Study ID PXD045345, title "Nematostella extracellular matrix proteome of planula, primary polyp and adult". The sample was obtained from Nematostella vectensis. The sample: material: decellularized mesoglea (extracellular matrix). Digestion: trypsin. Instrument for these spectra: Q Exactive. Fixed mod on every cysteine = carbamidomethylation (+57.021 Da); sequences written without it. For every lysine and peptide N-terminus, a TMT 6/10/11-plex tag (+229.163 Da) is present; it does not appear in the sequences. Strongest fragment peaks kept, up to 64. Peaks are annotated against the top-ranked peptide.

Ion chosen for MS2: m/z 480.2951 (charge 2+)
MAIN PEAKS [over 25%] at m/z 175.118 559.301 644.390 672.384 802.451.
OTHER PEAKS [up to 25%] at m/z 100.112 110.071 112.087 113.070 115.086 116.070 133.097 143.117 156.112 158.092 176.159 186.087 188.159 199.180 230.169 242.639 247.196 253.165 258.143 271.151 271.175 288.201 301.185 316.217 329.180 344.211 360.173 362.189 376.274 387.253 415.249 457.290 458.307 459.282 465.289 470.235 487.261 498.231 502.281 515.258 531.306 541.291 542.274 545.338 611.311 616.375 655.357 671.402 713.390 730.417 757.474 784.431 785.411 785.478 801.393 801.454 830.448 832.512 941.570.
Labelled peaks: 112.087 -> imm(R-17), 158.092 -> y1-17, 175.118 -> y1, 230.169 -> whole tag, 258.143 -> int SGI, 271.175 -> y2-17, 288.201 -> y2, 316.217 -> a1, 329.180 -> int ASGI, 344.211 -> b1, 387.253 -> a2, 415.249 -> b2, 458.307 -> y4, 502.281 -> b3, 531.306 -> a4, 541.291 -> b4-18, 542.274 -> b4-17, 545.338 -> y5, 559.301 -> b4, 616.375 -> y6, 644.390 -> a5, 655.357 -> b5-17, 672.384 -> b5
Leading candidate: NASGILR
Match probability: 0.99
Modifications: only the fixed ones; Chemical formula: C38[13C]4H75N12[15N]O12; Monoisotopic mass: 958.5763 Da; Share of listed intensity explained: 59%; Cleavages seen: 6 of 6; Order not fixed by the main ion series: none